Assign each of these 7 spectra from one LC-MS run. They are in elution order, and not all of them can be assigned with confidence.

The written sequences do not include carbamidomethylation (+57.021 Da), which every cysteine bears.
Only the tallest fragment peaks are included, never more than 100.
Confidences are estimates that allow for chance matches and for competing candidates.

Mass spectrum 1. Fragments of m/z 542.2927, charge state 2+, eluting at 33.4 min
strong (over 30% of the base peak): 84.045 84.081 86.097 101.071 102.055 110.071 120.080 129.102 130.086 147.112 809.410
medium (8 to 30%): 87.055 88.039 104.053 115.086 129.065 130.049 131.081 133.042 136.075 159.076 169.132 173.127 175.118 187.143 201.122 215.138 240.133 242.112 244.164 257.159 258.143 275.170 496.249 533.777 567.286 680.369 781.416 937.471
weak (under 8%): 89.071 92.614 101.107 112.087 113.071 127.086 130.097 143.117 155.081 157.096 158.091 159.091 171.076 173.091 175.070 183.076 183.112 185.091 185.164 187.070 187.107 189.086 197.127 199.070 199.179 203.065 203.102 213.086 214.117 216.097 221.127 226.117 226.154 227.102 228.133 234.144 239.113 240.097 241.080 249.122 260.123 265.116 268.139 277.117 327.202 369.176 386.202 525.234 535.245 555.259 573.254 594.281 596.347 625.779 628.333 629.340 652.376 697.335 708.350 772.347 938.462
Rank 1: [Gln->pyro-Glu]-QRVEALEQK - 99%
Mass error: -1.1 ppm
Cleavages seen: 6 of 8
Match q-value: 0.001
Neutral mass: 1082.571 Da
Fragment annotation: 84.045 -> a1 | 84.081 -> imm. K-NH3 | 86.097 -> imm. L/I | 101.071 -> imm. Q | 101.107 -> imm. K | 102.055 -> imm. E | 112.087 -> imm. R-NH3 | 129.102 -> y1-H2O | 130.086 -> y1-NH3 | 147.112 -> y1 | 257.159 -> y2-H2O | 258.143 -> y2-NH3 | 268.139 -> b2 | 275.170 -> y2 | 386.202 -> y3-H2O | 496.249 -> b4 | 533.777 -> p-NH3²⁺ | 567.286 -> b5 | 652.376 -> a6 | 680.369 -> b6 | 781.416 -> a7 | 809.410 -> b7 | 937.471 -> b8

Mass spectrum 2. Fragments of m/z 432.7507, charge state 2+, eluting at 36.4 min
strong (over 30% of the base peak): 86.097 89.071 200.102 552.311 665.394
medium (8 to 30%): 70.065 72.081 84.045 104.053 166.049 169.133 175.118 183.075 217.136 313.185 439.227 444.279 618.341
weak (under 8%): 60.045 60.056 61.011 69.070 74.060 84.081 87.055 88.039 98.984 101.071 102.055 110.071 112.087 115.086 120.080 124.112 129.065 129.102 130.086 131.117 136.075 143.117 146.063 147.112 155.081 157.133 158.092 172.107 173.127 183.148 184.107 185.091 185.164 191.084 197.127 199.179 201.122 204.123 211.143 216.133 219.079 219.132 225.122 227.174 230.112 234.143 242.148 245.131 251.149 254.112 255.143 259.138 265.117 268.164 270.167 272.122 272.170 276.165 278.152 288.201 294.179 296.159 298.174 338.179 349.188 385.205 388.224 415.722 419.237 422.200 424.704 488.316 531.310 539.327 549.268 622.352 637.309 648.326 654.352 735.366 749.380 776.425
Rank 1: AQLIYTR - 70%; else anything else - 30%
Neutral mass: 863.487 Da
Fragment annotation: 74.060 -> imm. T | 84.045 -> imm. Q-NH3 | 86.097 -> imm. L/I | 101.071 -> imm. Q | 112.087 -> imm. R-NH3 | 136.075 -> imm. Y | 158.092 -> y1-NH3 | 172.107 -> a2 | 175.118 -> y1 | 183.075 -> b2-NH3 | 199.179 -> int(LI-CO) | 200.102 -> b2 | 227.174 -> int(LI) | 242.148 -> int(QL) | 259.138 -> y2-NH3 | 265.117 -> int(YT) | 276.165 -> y2 | 296.159 -> b3-NH3 | 313.185 -> b3 | 388.224 -> y6-H2O²⁺ | 422.200 -> y3-NH3 | 439.227 -> y3 | 552.311 -> y4 | 665.394 -> y5 | 776.425 -> y6-NH3

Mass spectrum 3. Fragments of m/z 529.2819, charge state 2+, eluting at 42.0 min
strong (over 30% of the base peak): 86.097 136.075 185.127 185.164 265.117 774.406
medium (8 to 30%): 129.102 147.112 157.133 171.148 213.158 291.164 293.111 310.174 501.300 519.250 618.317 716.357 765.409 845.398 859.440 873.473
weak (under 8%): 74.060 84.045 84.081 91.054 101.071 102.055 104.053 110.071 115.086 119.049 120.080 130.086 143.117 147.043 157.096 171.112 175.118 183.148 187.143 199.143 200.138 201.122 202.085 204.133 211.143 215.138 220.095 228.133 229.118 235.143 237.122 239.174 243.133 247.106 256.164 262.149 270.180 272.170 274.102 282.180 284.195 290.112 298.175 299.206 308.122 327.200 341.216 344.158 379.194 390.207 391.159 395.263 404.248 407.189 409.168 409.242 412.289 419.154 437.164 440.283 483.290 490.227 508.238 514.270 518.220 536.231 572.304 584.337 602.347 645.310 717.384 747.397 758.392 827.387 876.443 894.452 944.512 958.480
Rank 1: VIEGSYVYK - 99%
Mass error: +0.1 ppm
Cleavages seen: 7 of 8
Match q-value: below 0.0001
Neutral mass: 1056.549 Da
Fragment annotation: 84.045 -> imm. E-H2O | 84.081 -> imm. K-NH3 | 86.097 -> imm. L/I | 102.055 -> imm. E | 129.102 -> y1-H2O | 130.086 -> y1-NH3 | 136.075 -> imm. Y | 147.112 -> y1 | 185.164 -> a2 | 213.158 -> b2 | 215.138 -> int(IE-CO) | 243.133 -> int(IE) | 274.102 -> int(EGS) | 290.112 -> int(GSY-H2O) | 308.122 -> int(GSY) | 310.174 -> y2 | 407.189 -> int(GSYV) | 409.242 -> y3 | 437.164 -> int(EGSY) | 572.304 -> y4 | 716.357 -> y6 | 827.387 -> y7-H2O | 845.398 -> y7 | 958.480 -> y8
Probably mixed in: LAVGVVEQSR/2 at m/z 529.30, with 175.118 -> y1 | 185.127 -> b2 | 262.149 -> y2 | 284.195 -> b3 | 341.216 -> b4 | 390.207 -> y3 | 440.283 -> b5 | 519.250 -> y4 | 618.317 -> y5 | 717.384 -> y6 | 774.406 -> y7 | 873.473 -> y8 | 944.512 -> y9

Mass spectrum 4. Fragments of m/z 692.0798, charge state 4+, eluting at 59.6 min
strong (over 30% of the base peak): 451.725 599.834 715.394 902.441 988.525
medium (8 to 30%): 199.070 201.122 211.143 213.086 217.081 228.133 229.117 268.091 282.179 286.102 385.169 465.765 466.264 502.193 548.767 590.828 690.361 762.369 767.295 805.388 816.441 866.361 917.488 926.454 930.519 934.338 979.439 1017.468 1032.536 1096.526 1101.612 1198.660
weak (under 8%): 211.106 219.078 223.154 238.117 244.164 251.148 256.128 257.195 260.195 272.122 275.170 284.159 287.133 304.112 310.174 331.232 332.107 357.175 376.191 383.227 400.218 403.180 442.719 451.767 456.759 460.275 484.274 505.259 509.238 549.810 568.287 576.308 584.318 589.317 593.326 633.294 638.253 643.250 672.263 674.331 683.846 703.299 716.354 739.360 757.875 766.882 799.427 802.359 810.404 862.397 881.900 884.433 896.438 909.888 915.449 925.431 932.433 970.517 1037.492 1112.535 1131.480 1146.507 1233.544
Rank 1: KKPSSSTTLPASMDTSEDPDTEEALK - 99%
Mass error: -2.2 ppm
Cleavages seen: 15 of 25
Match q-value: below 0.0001
Protein match: Striatin (STRN, A0A671UC45)
Taxon: Sparus aurata
Neutral mass: 2764.290 Da
Fragment annotation: 238.117 -> int(PAS-H2O) | 256.128 -> int(PAS) | 257.195 -> b2 | 260.195 -> y2 | 272.122 -> int(PSS) | 282.179 -> int(LPA) | 286.102 -> int(DTS-H2O) | 304.112 -> int(DTS) | 331.232 -> y3 | 332.107 -> int(SED) | 383.227 -> int(TLPA) | 400.218 -> b8-H2O²⁺ | 442.719 -> y8-H2O²⁺ | 451.725 -> y8²⁺ | 456.759 -> b9-H2O²⁺ | 460.275 -> y4 | 465.765 -> b9²⁺ | 502.193 -> int(PASMD) | 509.238 -> y9²⁺ | 549.810 -> b11²⁺ | 584.318 -> b12-H2O²⁺ | 589.317 -> y5 | 593.326 -> b12²⁺ | 643.250 -> int(PDTEEA) | 690.361 -> y6 | 716.354 -> b14²⁺ | 757.875 -> b15-H2O²⁺ | 766.882 -> b15²⁺ | 799.427 -> b8-H2O | 805.388 -> y7 | 810.404 -> b16²⁺ | 884.433 -> y8-H2O | 902.441 -> y8 | 909.888 -> y17-NH3²⁺ | 930.519 -> b9 | 932.433 -> b18²⁺ | 1017.468 -> y9 | 1146.507 -> y10 | 1233.544 -> y11

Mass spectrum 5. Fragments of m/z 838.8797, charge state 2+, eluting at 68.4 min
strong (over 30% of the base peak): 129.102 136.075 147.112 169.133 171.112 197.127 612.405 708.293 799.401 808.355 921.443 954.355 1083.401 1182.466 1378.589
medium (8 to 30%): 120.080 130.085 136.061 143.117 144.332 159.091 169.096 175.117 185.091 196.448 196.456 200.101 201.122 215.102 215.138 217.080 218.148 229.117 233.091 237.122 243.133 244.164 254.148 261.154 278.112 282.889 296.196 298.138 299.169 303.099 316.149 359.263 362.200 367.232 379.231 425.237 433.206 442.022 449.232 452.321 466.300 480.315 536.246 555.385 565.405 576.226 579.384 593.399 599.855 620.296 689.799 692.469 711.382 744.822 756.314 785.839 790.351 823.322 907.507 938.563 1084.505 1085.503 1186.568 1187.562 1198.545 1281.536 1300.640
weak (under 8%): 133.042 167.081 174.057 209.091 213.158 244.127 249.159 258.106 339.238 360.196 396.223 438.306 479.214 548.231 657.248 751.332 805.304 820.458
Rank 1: VDTYNYIGMGNSTNK - 99%
Mass error: -3.8 ppm
Cleavages seen: 12 of 14
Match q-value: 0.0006
Protein match: RNA helicase (DHX9, A0A671U4Q9)
Taxon: Sparus aurata
Neutral mass: 1675.745 Da
Fragment annotation: 129.102 -> y1-H2O | 130.085 -> y1-NH3 | 136.075 -> imm. Y | 147.112 -> y1 | 215.102 -> b2 | 244.127 -> y2-NH3 | 261.154 -> y2 | 298.138 -> b3-H2O | 316.149 -> b3 | 362.200 -> y3 | 449.232 -> y4 | 479.214 -> b4 | 576.226 -> b5-NH3 | 620.296 -> y6 | 751.332 -> y7 | 756.314 -> b6 | 790.351 -> y8-H2O | 808.355 -> y8 | 921.443 -> y9 | 1084.505 -> y10 | 1085.503 -> y10 iso1 | 1198.545 -> y11

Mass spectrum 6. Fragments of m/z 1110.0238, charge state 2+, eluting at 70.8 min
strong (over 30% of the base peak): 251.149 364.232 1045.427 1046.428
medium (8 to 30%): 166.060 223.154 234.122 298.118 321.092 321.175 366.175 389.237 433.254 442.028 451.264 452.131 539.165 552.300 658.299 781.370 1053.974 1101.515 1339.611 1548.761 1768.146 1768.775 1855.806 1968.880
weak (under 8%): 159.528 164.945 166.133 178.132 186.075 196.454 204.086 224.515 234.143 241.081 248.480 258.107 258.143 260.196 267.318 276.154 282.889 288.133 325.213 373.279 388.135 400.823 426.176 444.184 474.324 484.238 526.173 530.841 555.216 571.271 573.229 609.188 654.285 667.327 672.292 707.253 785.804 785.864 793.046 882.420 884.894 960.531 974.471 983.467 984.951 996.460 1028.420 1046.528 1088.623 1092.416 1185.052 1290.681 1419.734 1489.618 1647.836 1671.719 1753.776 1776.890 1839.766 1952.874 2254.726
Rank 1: LHISPSNMTNQNTNDYLEK - 99%
Mass error: +0.3 ppm
Cleavages seen: 12 of 18
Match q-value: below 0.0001
Protein match: Histone deacetylase 1 (HDAC1, A0A671WHX6)
Taxon: Sparus aurata
Neutral mass: 2218.033 Da
Fragment annotation: 223.154 -> a2 | 251.149 -> b2 | 258.143 -> y2-H2O | 276.154 -> y2 | 364.232 -> b3 | 389.237 -> y3 | 433.254 -> b4-H2O | 451.264 -> b4 | 552.300 -> y4 | 667.327 -> y5 | 781.370 -> y6 | 882.420 -> y7 | 884.894 -> y15²⁺ | 984.951 -> y17²⁺ | 996.460 -> y8 | 1101.515 -> p-NH3²⁺ | 1339.611 -> y11 | 1671.719 -> y14 | 1768.775 -> y15 | 1855.806 -> y16 | 1968.880 -> y17

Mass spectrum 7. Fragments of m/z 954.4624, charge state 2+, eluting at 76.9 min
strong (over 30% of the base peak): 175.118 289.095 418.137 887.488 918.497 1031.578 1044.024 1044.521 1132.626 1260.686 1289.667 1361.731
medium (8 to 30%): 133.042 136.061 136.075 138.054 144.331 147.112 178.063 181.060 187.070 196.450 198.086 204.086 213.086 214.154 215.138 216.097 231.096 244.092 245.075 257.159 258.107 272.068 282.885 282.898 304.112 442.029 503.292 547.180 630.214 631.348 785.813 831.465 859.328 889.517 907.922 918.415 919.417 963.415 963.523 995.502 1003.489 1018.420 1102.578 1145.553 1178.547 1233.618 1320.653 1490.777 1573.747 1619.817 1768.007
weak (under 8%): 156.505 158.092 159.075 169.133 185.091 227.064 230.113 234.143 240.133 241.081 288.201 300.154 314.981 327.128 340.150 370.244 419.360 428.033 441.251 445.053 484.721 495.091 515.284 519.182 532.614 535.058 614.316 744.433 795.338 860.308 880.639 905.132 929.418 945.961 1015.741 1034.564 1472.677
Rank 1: CQEETQTISSLQSQIR - 99%
Mass error: +2.5 ppm
Cleavages seen: 13 of 15
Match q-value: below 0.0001
Protein match: Epidermal growth factor receptor substrate 15-like 1 (LOC115572394, A0A671YVW7)
Taxon: Sparus aurata
Neutral mass: 1906.910 Da
Fragment annotation: 133.042 -> a1 | 158.092 -> y1-NH3 | 175.118 -> y1 | 198.086 -> int(QS-H2O) | 213.086 -> int(ET-H2O) | 215.138 -> int(TI) | 216.097 -> int(QS) | 230.113 -> int(TQ) | 231.096 -> int(ET) | 258.107 -> int(QE) | 272.068 -> b2-NH3 | 288.201 -> y2 | 289.095 -> b2 | 418.137 -> b3 | 503.292 -> y4 | 519.182 -> a4 | 547.180 -> b4 | 630.214 -> b5-H2O | 631.348 -> y5 | 744.433 -> y6 | 831.465 -> y7 | 859.328 -> b7-H2O | 860.308 -> b7-NH3 | 918.497 -> y8 | 1031.578 -> y9 | 1132.626 -> y10 | 1260.686 -> y11 | 1361.731 -> y12 | 1490.777 -> y13 | 1619.817 -> y14

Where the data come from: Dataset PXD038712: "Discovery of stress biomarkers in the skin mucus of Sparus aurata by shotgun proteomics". Species: Sparus aurata. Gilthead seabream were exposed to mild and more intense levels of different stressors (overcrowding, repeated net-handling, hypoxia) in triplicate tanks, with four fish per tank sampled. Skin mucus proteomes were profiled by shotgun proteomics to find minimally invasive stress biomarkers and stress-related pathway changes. Conditions of this sample: material: skin mucus; treatment: hypoxia. Protease used: trypsin. These spectra were measured on Q Exactive.